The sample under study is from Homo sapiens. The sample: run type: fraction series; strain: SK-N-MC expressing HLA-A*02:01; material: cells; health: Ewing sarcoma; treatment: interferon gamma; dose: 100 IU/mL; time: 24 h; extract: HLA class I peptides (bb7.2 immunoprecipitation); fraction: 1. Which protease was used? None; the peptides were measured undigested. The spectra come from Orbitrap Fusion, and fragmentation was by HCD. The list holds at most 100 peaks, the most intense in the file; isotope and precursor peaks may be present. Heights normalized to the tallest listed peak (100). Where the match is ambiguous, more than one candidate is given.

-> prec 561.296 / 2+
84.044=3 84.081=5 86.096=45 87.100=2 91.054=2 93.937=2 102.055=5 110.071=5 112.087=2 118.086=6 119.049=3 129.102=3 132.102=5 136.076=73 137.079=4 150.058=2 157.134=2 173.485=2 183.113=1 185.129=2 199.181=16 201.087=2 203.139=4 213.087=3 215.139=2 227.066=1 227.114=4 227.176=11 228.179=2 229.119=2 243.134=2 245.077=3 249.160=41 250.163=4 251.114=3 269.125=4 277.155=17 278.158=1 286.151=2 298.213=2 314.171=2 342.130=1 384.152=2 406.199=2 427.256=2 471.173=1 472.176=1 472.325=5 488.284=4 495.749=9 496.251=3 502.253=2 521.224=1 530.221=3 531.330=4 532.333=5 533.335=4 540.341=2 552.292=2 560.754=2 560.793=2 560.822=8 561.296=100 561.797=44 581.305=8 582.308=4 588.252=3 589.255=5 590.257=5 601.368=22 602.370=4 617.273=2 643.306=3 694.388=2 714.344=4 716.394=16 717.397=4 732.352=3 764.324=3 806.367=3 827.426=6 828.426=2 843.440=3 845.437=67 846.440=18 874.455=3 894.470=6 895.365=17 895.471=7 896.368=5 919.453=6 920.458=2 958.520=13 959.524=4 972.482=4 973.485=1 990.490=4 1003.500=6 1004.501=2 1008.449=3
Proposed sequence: YLEDERIAL [0.99]
Modified residues: none; Explained intensity: 72%; Protein: CUE domain-containing protein 1 (CUEDC1, Q9NWM3); Protein's organism: Homo sapiens; Observed mass: 1120.577 Da
Ion assignments: 132.102: y1, 203.139: y2, 472.325: y4, 601.368: y5, 716.394: y6, 845.437: y7, 958.520: y8, 277.155: b2, 406.199: b3, 521.224: b4, 806.367: b6, 919.453: b7, 990.490: b8, 495.749: b8++, 185.129: y2-H2O, 827.426: y7-H2O, 972.482: b8-H2O, 249.160: a2, 552.292: p-H2O++, 561.296: p++, 215.139: internal LE-CO, 227.066: internal ED-H2O, 243.134: internal LE, 245.077: internal ED, 286.151: internal ER, 530.221: internal EDER, 84.044: immonium E-H2O, 86.096: immonium L/I, 102.055: immonium E, 112.087: immonium R-NH3, 136.076: immonium Y, 87.100: immonium L/I isotope, 137.079: immonium Y isotope, 250.163: a2 isotope, 278.158: b2 isotope, 496.251: b8++ isotope, 561.797: p++ isotope, 602.370: y5 isotope, 717.397: y6 isotope, 828.426: y7-H2O isotope, 846.440: y7 isotope, 920.458: b7 isotope, 959.524: y8 isotope, 973.485: b8-H2O isotope
Likely also present: LLAELPASVHA (2+), giving 227.114: y2, 227.176: b2, 298.213: b3, 427.256: b4, 540.341: b5, 581.305: y6, 694.388: y7, 894.470: y9